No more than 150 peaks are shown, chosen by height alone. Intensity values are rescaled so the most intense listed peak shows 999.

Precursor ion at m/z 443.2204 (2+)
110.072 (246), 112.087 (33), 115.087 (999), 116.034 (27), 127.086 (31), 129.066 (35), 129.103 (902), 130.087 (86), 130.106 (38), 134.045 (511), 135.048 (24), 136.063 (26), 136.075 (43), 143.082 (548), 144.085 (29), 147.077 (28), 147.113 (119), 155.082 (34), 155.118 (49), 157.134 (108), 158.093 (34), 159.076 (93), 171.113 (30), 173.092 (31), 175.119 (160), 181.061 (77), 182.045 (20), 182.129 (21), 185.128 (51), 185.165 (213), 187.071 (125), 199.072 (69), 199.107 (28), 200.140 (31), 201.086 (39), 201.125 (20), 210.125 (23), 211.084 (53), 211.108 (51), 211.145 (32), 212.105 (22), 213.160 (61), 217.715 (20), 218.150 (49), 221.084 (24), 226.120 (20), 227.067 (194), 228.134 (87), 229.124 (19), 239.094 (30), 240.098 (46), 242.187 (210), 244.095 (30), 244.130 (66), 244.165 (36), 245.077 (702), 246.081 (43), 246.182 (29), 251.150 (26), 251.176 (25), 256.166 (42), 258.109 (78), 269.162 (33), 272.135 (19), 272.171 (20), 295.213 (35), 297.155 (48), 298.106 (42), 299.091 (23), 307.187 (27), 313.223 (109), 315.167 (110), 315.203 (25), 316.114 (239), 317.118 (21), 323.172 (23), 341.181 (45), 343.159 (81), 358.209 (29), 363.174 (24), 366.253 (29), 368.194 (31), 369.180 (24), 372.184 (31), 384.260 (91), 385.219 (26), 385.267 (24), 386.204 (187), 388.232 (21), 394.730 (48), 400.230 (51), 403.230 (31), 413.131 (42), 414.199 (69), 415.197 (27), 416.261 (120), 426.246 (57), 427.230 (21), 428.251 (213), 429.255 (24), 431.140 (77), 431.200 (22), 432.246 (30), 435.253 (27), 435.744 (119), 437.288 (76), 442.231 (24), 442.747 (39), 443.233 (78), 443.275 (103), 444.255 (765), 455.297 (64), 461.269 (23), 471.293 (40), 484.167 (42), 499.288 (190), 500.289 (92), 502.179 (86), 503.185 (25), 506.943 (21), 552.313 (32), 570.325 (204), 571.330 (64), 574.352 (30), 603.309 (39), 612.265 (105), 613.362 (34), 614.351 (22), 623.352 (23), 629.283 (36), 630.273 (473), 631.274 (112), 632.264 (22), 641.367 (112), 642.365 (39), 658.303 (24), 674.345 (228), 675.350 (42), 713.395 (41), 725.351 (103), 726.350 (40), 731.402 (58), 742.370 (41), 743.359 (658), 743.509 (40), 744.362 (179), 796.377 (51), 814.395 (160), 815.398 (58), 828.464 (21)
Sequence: AALKADAQ(-17.03)D (75%); alternatively other (25%)
Interpreted peaks: a2 115.087, y1-H2O 116.034, y1 134.045, y1 13C 135.048, b2 143.082, b2 13C 144.085, internal-AL-CO 157.134, internal-AD-CO 159.076, internal-AL 185.128, internal-AD 187.071, internal-KA 200.140, y2-H2O 227.067, internal-LK 242.187, y2 245.077, y2 13C 246.081, b3 256.166, internal-ADA 258.109, y3-H2O 298.106, y3-NH3 299.091, internal-ALK 313.223, internal-KAD 315.167, y3 316.114, y3 13C 317.118, y7-H2O^2 363.174, b4-H2O 366.253, y7^2 372.184, b4 384.260, b4 13C 385.267, internal-KADA 386.204, y4-H2O 413.131, internal-LKAD 428.251, internal-LKAD 13C 429.255, y4 431.140, b5-H2O 437.288, b5 455.297, y5-H2O 484.167, y5 502.179, y5 13C 503.185, b6-H2O 552.313, b6 570.325, b6 13C 571.330, y6-H2O 612.265, b7-H2O 623.352, y6 630.273, y6 13C 631.274, b7 641.367, b7 13C 642.365, y7-H2O 725.351, y7-H2O 13C 726.350, y7 743.359, y7 13C 744.362, y8-H2O 796.377, y8 814.395, y8 13C 815.398

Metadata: The sample comes from Homo sapiens. Sample conditions: strain: HEK293T; material: cells; treatment: bait: NME4. The sample was digested using trypsin. Setup: Q Exactive HF, HCD.